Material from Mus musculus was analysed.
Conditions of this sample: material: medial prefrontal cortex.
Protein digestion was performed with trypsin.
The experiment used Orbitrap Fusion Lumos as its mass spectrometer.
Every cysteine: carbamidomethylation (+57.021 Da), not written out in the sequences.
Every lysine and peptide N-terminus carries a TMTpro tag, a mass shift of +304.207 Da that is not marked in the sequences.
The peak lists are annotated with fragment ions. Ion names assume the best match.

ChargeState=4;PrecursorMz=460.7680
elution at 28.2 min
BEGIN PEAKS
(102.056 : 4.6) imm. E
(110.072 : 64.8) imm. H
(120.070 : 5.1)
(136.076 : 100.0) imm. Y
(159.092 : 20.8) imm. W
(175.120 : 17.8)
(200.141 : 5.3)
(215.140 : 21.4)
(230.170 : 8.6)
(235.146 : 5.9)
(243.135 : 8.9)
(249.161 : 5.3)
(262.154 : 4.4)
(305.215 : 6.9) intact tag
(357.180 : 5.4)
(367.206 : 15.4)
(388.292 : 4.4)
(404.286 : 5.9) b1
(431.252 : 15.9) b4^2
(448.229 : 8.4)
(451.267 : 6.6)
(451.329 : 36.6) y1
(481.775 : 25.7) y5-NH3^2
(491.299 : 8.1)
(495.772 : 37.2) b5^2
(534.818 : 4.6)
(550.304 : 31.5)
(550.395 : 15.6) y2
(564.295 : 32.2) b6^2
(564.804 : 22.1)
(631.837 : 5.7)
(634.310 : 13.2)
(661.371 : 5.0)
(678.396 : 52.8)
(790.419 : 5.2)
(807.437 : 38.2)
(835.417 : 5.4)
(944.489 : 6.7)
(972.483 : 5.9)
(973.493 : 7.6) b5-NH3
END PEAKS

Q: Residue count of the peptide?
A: Residues: 9.

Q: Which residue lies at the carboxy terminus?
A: K = lysine.

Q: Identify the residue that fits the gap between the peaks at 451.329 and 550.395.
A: That is a gap of 99.066, so it matches valine (V) (residue mass 99.068).

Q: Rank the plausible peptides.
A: VWRDEHYVK [0.99]

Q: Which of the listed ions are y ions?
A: y1 and y2.

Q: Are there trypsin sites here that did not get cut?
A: Missed after R3; count 1.